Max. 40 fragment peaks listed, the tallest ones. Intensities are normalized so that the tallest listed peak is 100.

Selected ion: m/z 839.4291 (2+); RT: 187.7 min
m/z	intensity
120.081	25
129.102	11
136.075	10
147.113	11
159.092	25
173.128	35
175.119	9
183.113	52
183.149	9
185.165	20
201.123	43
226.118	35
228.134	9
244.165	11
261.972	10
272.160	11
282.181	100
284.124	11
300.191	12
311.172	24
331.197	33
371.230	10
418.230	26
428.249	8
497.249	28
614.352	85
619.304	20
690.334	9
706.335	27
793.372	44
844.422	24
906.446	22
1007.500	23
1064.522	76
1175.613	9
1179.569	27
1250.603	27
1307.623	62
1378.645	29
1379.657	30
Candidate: VTVAGWGTLSSGGSSPSK
Confidence: 0.99
Precursor mass error: +4.0 ppm; Cleavages seen: 13 of 17; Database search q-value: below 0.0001
Peak annotations: 147.113 is y1, 331.197 is y3, 418.230 is y4, 619.304 is y7, 706.335 is y8, 793.372 is y9, 906.446 is y10, 1007.500 is y11, 1064.522 is y12, 1250.603 is y13, 1307.623 is y14, 1378.645 is y15, 201.123 is b2, 300.191 is b3, 371.230 is b4, 428.249 is b5, 129.102 is y1-H2O, 183.113 is b2-H2O, 282.181 is b3-H2O, 173.128 is a2, 228.134 is internal VAG, 272.160 is internal TVA, 159.092 is immonium W, 1379.657 is y15 M+1

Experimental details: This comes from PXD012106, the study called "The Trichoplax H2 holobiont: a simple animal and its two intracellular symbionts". In terms of species, the sample is from Trichoplax sp. H2. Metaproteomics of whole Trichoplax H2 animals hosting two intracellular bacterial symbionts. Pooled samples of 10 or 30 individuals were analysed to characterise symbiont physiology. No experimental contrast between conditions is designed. Conditions of this sample: material: whole animals. Digestion enzyme: trypsin. The peptide ions were fragmented by HCD; the mass spectrometer was Q Exactive.